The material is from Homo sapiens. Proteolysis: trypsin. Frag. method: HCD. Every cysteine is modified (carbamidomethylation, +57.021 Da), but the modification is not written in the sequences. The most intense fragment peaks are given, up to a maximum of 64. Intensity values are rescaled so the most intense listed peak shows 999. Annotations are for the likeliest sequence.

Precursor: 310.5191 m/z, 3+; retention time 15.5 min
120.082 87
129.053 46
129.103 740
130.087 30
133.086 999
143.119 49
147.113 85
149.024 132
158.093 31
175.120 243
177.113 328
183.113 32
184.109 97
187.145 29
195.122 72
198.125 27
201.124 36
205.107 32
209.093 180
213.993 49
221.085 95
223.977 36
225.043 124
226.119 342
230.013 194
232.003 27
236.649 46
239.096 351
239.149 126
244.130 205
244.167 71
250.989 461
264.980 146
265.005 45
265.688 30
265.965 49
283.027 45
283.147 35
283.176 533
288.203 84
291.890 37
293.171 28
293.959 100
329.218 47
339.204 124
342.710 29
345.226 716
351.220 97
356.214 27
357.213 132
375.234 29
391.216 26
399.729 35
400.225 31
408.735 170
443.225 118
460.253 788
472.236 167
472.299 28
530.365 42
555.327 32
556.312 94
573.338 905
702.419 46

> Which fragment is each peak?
{"y1-NH3": 158.093, "y1": 175.120, "a2": 201.124, "y2": 288.203, "b5^2": 293.171, "a3": 329.218, "b3-H2O": 339.204, "y6-NH3^2": 342.710, "y3": 345.226, "y6^2": 351.220, "b3": 357.213, "y7-H2O^2": 399.729, "y7-NH3^2": 400.225, "y7^2": 408.735, "y4-NH3": 443.225, "y4": 460.253, "y5-H2O": 555.327, "y5-NH3": 556.312, "y5": 573.338}

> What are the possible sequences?
LDKLDGLR, probability 0.99